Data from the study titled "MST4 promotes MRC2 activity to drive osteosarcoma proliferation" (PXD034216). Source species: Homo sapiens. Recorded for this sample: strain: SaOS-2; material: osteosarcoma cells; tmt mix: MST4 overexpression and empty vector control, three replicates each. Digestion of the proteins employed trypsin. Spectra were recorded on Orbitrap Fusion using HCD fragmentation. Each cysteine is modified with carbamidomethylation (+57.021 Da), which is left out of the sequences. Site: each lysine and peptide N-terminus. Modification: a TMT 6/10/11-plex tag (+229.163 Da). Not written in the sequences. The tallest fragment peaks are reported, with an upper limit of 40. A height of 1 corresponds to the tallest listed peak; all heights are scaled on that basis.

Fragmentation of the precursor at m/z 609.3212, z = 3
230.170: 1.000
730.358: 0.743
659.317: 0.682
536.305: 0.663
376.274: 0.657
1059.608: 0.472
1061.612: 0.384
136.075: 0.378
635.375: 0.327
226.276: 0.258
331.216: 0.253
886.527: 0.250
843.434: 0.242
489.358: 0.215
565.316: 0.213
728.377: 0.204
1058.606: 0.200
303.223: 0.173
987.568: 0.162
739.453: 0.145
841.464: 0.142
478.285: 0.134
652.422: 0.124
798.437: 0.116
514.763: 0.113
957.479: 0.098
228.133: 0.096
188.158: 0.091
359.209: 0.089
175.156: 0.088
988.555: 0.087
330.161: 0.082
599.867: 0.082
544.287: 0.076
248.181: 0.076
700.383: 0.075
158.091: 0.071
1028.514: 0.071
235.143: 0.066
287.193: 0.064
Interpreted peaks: Imm-Y 136.075; internal LN 228.133; tag ion 230.170; a1+ 331.216; b1+ 359.209; y1+ 376.274; y2+ 536.305; b3+ 544.287; y3+ 635.375; b4+ 659.317; b5+ 730.358; y4+ 798.437; b6+ 843.434; b7+ 957.479; b8+ 1028.514
Candidate: EANDALNAYVCK, probability 99%
Modified residues: only the fixed ones; Formula: C73[13C]8H130N18[15N]2O25S; Theoretical neutral mass: 1824.9446 Da; Bonds covered: 10 of 11; Protein's organism: Homo sapiens; Residues the ladder does not order: A2-N3